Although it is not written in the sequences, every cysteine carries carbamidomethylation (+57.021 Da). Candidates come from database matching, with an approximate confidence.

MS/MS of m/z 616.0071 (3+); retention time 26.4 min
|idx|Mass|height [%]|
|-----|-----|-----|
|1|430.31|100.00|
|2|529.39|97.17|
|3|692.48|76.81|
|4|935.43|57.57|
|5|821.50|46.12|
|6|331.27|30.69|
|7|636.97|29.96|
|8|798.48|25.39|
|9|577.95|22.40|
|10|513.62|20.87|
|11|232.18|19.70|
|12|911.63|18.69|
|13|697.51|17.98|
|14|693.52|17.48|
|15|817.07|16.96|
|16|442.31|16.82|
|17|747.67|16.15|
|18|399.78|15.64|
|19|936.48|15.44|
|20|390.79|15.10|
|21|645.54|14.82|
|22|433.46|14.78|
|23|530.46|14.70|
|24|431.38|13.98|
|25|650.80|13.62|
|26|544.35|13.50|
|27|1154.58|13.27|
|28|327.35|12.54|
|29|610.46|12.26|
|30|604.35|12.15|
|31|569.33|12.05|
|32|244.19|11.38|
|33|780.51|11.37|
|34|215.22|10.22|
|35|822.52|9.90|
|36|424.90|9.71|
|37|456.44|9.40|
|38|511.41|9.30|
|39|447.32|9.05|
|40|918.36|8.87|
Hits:
1) PTKALGETLNEYVVVGR 0.99
Chemical formula: C82H136N22O26 | Calculated monoisotopic mass: 1844.9996 Da | Mass error: -0.1 ppm | Share of listed intensity explained: 77% | Precursor neutral mass: 1844.999 Da | Order taken from the database: P1-K3, A4-L5, G6-E7, G16-R17
What each peak is: [(232.18, "y2 +GR"), (331.27, "y3 +V"), (430.31, "y4 +V"), (529.39, "y5 +V"), (692.48, "y6 +Y"), (821.50, "y7 +E"), (935.43, "y8 +N"), (327.35, "b3 +PTK"), (511.41, "b5 +AL"), (697.51, "b7 +GE"), (798.48, "b8 +T"), (399.78, "b8^2+"), (911.63, "b9 +L"), (456.44, "b9^2+"), (513.62, "b10^2+ +N"), (1154.58, "b11 +E"), (577.95, "b11^2+"), (780.51, "b8-H2O"), (390.79, "b8-H2O^2+"), (447.32, "b9-H2O^2+"), (431.38, "y4 iso1"), (530.46, "y5 iso1"), (693.52, "y6 iso1"), (822.52, "y7 iso1"), (936.48, "y8 iso1")]

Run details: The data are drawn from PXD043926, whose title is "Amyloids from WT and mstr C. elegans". The sample was prepared from Caenorhabditis elegans. Digestion was done with trypsin. Precursors were fragmented using HCD; instrument: Orbitrap Fusion Lumos. Fragment m/z values are accurate only to about 0.5.